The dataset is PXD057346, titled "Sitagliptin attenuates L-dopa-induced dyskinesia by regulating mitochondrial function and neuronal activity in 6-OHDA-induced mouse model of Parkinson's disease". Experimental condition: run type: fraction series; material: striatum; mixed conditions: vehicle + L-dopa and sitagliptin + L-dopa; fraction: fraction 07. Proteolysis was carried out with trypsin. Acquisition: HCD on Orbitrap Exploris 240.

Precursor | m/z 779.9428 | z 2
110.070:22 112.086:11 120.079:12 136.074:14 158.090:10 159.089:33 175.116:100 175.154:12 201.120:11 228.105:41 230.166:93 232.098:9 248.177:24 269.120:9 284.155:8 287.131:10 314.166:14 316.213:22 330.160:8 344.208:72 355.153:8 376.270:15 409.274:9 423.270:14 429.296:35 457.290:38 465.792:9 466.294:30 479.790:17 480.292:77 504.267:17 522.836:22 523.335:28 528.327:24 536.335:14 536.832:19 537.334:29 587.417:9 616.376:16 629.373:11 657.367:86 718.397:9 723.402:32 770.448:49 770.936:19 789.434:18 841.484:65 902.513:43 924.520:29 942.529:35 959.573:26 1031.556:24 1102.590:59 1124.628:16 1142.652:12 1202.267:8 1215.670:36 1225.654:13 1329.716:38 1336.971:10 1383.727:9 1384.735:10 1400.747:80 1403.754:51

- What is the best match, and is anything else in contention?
  [TMT6plex]-NIAELATLSLER
Confidence: 99%

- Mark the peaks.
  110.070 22 ?
112.086 11 R-NH3 immonium
120.079 12 ?
136.074 14 ?
158.090 10 y1-NH3
159.089 33 ?
175.116 100 y1
175.154 12 ?
201.120 11 int. LS
228.105 41 ?
230.166 93 intact tag
232.098 9 ?
248.177 24 ?
269.120 9 ?
284.155 8 ?
287.131 10 y2-NH3
314.166 14 int. IAE
316.213 22 a1
330.160 8 int. SLE
344.208 72 b1
355.153 8 ?
376.270 15 ?
409.274 9 ?
423.270 14 ?
429.296 35 a2
457.290 38 b2
465.792 9 ?
466.294 30 ?
479.790 17 ?
480.292 77 ?
504.267 17 y4
522.836 22 ?
523.335 28 ?
528.327 24 b3
536.335 14 ?
536.832 19 ?
537.334 29 ?
587.417 9 ?
616.376 16 ?
629.373 11 a4
657.367 86 b4
718.397 9 y6
723.402 32 ?
770.448 49 b5
770.936 19 precursor-H2O(2+)
789.434 18 y7
841.484 65 b6
902.513 43 y8
924.520 29 b7-H2O
942.529 35 b7
959.573 26 ?
1031.556 24 y9
1102.590 59 y10
1124.628 16 b9-H2O
1142.652 12 b9
1202.267 8 ?
1215.670 36 y11
1225.654 13 ?
1329.716 38 ?
1336.971 10 ?
1383.727 9 ?
1384.735 10 ?
1400.747 80 ?
1403.754 51 ?

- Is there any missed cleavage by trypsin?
  None were missed.

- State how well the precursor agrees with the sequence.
  Error -14.0 ppm vs. calculated m/z 779.9537.